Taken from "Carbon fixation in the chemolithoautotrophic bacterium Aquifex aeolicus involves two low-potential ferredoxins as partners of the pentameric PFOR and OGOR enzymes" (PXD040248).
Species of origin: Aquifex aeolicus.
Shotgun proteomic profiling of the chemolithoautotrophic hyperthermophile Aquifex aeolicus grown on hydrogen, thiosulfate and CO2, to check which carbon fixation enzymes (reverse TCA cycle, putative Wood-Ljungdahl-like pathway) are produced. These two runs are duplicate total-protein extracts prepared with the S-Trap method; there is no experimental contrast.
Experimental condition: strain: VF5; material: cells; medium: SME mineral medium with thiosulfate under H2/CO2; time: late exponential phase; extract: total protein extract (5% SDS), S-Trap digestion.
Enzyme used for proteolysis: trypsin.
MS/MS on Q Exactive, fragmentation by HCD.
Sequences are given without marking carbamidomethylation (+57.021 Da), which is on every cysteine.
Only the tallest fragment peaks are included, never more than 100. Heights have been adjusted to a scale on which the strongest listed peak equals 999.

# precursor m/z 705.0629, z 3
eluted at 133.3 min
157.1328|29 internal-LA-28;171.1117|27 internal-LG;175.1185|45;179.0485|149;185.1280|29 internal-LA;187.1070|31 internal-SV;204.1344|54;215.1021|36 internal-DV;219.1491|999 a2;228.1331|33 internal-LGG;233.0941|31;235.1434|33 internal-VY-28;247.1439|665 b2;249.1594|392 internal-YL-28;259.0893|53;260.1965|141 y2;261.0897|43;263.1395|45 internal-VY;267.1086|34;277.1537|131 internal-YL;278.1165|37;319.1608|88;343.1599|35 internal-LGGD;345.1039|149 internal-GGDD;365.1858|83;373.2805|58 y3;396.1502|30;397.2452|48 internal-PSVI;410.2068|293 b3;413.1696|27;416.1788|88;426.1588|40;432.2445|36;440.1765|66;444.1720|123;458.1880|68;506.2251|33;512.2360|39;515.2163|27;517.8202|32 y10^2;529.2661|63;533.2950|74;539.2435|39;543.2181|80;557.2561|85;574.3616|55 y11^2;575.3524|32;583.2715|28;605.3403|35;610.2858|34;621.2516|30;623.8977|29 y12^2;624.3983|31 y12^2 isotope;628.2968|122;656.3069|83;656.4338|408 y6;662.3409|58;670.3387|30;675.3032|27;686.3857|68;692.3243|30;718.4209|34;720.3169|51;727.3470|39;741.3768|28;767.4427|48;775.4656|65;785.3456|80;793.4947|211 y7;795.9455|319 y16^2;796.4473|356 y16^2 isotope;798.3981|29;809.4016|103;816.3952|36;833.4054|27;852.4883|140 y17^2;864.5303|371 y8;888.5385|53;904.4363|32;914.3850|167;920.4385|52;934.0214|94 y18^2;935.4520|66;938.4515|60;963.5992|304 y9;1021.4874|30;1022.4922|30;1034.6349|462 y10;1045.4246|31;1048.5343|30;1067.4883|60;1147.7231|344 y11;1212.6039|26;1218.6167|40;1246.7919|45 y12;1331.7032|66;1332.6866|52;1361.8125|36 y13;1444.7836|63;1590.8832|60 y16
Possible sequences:
- FVYLGGDDVLAVAHPSVILK (prob. 99%)
Modified residues: none; Theoretical neutral mass: 2112.1619 Da; Mass error: +2.3 ppm; Intensity explained: 65%; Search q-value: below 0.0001; Organism: Aquifex aeolicus; Measured neutral mass: 2112.167 Da; Stretches of unproven order: F1-V2, G5-D7, P15-V17, L19-K20